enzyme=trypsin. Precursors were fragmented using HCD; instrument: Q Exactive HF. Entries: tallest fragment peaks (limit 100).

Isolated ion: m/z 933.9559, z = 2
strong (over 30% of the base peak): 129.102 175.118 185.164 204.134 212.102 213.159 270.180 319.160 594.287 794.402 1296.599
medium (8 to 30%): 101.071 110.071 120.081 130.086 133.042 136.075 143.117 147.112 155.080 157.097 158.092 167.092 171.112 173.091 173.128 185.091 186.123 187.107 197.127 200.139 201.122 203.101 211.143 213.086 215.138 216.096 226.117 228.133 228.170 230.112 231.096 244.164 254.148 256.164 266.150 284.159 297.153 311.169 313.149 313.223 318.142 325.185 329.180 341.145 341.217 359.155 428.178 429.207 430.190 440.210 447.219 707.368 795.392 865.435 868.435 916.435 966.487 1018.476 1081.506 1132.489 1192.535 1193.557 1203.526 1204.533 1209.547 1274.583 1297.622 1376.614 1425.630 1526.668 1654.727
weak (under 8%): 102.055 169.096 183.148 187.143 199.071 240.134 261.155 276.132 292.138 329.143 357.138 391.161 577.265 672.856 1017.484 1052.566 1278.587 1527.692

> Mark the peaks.
imm Q: 101.07
imm E: 102.06
imm F: 120.08
y1-H2O+: 129.10
y1-NH3+: 130.09
y1+: 147.11
AT-H2O internal: 155.08
VG internal: 157.10
AT internal: 173.09
SI-CO internal: 173.13
a2+: 185.16
y2-H2O+: 186.12
y2-NH3+: 187.11
SI internal: 201.12
TE-CO internal: 203.10
y2+: 204.13
GAT-H2O internal: 212.10
TE-H2O internal: 213.09
b2+: 213.16
SQ internal: 216.10
VGA internal: 228.13
GAT internal: 230.11
TE internal: 231.10
b3+: 270.18
FQ internal: 276.13
a4+: 313.22
y3+: 319.16
VGAT internal: 329.18
b4+: 341.22
GATE internal: 359.16
FQD internal: 391.16
y4-H2O+: 429.21
y4-NH3+: 430.19
y4+: 447.22
y5-NH3+: 577.27
y5+: 594.29
y6+: 707.37
y7+: 794.40
y8+: 865.44
y9+: 966.49
y10+: 1081.51
y11-NH3+: 1192.54
y11+: 1209.55
y12-H2O+: 1278.59
y12+: 1296.60
y13+: 1425.63
y14+: 1526.67
y16+: 1654.73

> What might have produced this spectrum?
IVGATESQDTASIFQDGK
Assignment confidence: 99%